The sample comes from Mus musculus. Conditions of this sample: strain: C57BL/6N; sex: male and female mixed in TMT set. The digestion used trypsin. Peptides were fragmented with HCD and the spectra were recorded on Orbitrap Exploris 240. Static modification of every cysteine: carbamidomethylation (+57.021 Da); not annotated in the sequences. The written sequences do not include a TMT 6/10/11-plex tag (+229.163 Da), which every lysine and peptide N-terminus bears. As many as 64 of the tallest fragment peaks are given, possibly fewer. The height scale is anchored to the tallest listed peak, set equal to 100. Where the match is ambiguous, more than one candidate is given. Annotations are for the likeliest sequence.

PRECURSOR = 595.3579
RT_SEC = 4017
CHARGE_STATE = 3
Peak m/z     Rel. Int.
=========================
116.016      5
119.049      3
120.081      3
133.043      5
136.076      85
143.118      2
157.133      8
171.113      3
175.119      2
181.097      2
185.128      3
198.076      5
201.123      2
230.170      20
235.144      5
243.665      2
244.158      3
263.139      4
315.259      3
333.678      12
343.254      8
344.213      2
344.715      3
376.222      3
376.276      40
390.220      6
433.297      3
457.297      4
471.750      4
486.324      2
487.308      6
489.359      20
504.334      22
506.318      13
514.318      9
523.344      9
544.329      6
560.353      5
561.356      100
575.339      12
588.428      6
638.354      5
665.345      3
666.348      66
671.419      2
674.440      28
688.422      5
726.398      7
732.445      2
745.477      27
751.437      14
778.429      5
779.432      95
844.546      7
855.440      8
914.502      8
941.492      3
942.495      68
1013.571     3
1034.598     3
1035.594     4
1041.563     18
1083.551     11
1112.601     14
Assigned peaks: tag ion = 230.170, b1 = 344.213, y1 = 376.276, b2 = 457.297, a3 = 486.324, y2 = 489.359, b3 = 514.318, y3 = 588.428, b5 = 726.398, b6 = 855.440, b8 = 1083.551
Proposed peptide: NLGPDELDLVLK (0.90)
Chemical formula: C75[13C]8H140N16[15N]2O24
Theoretical neutral mass: 1783.0497 Da
Error: +1.2 ppm
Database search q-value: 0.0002
Precursor neutral mass: 1783.052 Da